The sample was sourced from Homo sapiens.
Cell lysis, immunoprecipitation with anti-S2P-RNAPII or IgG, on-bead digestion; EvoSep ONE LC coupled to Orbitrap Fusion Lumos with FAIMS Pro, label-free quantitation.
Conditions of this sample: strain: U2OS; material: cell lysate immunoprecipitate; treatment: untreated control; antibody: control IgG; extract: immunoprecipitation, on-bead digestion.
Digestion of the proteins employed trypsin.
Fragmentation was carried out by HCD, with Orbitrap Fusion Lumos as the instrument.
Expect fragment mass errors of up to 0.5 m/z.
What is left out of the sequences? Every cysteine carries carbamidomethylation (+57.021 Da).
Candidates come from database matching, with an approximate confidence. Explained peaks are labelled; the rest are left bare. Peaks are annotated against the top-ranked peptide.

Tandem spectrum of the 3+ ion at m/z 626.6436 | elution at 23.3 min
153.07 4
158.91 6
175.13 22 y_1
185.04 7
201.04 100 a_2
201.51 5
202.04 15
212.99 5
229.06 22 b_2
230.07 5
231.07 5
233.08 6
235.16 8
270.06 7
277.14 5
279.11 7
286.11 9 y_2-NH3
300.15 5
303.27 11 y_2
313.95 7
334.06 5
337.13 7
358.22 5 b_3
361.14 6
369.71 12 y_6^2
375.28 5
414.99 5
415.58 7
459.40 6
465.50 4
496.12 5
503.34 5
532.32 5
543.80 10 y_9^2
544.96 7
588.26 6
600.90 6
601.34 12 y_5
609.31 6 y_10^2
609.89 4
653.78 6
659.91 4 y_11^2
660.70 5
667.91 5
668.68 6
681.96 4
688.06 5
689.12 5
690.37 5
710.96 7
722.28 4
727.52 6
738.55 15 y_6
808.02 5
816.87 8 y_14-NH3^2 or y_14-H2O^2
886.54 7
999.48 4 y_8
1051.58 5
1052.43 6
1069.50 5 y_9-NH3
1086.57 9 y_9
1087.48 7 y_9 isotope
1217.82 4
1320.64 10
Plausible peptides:
1. DIETTTMSNFHAQVKR, probability 99%
Elemental formula: C79H128N24O27S | Precursor mass error: -0.6 ppm | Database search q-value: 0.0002